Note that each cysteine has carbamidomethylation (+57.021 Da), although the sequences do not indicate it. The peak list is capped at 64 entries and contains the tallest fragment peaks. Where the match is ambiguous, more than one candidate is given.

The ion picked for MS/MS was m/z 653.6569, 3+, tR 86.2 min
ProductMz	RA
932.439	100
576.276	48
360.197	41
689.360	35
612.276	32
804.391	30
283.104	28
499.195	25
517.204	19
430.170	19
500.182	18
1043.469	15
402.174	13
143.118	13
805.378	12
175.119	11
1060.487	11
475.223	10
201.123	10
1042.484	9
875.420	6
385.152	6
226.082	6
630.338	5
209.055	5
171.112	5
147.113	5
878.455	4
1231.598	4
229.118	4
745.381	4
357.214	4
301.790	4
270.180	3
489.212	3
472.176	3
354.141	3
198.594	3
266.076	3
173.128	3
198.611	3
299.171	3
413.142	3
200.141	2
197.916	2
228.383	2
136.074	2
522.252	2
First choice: (pyro)-QNGFSLVGIQGADITDGQR [99%]
Monoisotopic mass: 1957.9494 Da
Cleavages seen: 13 of 18
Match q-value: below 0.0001
Source protein: Fimbrin (SMACR_06170, A0A8S8ZRL9)
Species: Sordaria macrospora
Peak annotations: y9+ (932.439); y5+ (576.276); y3+ (360.197); y6+ (689.360); b6-H2O+ (612.276); y7+ (804.391); b3+ (283.104); b5-H2O+ (499.195); b5+ (517.204); b4+ (430.170); b5-NH3+ (500.182); y10-NH3+ (1043.469); a4+ (402.174); int(GI-CO) (143.118); y1+ (175.119); y10+ (1060.487); y4+ (475.223); int(SL) (201.123); y10-H2O+ (1042.484); y8+ (875.420); b2+ (226.082); b2-NH3+ (209.055); int(GI) (171.112); int(DI) (229.118); int(SLVG) (357.214); int(LVG) (270.180); a5+ (489.212); b3-NH3+ (266.076); int(SL-CO) (173.128); int(GIQ) (299.171); b4-NH3+ (413.142); y10-NH3++ (522.252)

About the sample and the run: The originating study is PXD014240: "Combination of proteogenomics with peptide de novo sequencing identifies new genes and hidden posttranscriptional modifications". The sample derives from Sordaria macrospora. Conditions of this sample: strain: R19027 (wild type); genotype: wild type; genome: PRJNA391581; material: mycelium; time: 7 days; medium: BMM liquid medium; method: trypsin digestion, pH 8. The proteins underwent trypsin digestion.